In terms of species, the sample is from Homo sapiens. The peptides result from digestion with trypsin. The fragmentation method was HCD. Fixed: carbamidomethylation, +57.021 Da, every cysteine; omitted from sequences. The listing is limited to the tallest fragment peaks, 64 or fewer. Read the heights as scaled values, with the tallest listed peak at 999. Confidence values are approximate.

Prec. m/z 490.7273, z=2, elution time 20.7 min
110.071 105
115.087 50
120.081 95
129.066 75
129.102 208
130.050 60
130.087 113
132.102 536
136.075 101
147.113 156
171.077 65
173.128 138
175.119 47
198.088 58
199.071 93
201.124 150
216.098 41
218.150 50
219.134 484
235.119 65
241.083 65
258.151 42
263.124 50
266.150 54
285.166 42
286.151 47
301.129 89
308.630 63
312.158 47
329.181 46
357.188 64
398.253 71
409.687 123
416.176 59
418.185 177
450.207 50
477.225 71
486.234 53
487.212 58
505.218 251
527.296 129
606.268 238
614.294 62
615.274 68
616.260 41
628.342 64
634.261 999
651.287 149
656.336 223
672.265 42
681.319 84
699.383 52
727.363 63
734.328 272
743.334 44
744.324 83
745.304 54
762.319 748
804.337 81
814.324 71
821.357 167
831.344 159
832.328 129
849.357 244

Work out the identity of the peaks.
132.102 (y1), 198.088 (QS-H2O internal), 201.124 (y2-H2O), 216.098 (QS internal), 219.134 (y2), 308.630 (b5-H2O(2+)), 329.181 (y3-H2O), 416.176 (b7-H2O(2+)), 418.185 (b3), 477.225 (a4), 487.212 (b4-H2O), 505.218 (b4), 606.268 (a5), 634.261 (b5), 734.328 (a6), 762.319 (b6), 821.357 (a7), 831.344 (b7-H2O), 832.328 (b7-NH3), 849.357 (b7)

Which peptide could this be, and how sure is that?
RTCSEQSL (99%)

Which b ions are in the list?
b3, b4, b5, b6 and b7.

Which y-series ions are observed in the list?
y1 and y2.

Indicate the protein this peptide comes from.
Isoform 2 of Mannan-binding lectin serine protease 2 (MASP2, O00187-2), residues 178 to 185.